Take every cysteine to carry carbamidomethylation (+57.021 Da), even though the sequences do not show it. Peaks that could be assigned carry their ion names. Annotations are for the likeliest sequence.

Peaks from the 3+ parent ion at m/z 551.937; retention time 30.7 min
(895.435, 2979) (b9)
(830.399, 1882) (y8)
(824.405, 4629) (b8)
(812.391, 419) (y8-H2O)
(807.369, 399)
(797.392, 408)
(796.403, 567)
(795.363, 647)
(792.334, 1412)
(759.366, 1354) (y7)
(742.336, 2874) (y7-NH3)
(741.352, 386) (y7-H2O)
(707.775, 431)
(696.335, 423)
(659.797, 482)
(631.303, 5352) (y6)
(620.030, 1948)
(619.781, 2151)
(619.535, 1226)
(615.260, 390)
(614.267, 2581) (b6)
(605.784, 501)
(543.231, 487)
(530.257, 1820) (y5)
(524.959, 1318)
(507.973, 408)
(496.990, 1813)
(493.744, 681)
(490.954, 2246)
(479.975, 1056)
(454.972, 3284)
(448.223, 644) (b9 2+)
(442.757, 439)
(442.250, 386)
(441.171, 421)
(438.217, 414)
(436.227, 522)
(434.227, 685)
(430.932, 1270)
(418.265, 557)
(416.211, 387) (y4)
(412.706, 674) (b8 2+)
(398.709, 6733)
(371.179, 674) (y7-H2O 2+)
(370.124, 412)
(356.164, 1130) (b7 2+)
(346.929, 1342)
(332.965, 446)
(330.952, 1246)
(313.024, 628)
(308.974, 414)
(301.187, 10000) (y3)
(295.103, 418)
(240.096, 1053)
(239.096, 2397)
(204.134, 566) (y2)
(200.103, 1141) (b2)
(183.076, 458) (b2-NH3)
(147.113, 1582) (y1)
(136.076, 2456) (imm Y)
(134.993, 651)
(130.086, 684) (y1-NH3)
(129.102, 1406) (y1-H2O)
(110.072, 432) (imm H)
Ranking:
- AQYHGGPLAQTNDPGK: very strong
Modified residues: none
Elemental formula: C71H108N22O24
Calculated mass: 1652.7907 Da
Backbone bonds with an ion: 11 of 15
Source protein: Leucine-rich repeat and transmembrane domain-containing protein 1 (LRTM1, Q9HBL6)
Measured neutral mass: 1652.789 Da
Stretches of unproven order: A1-Q2, Y3-G6

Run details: The sample analysed here came from Homo sapiens. The fragmentation method was HCD.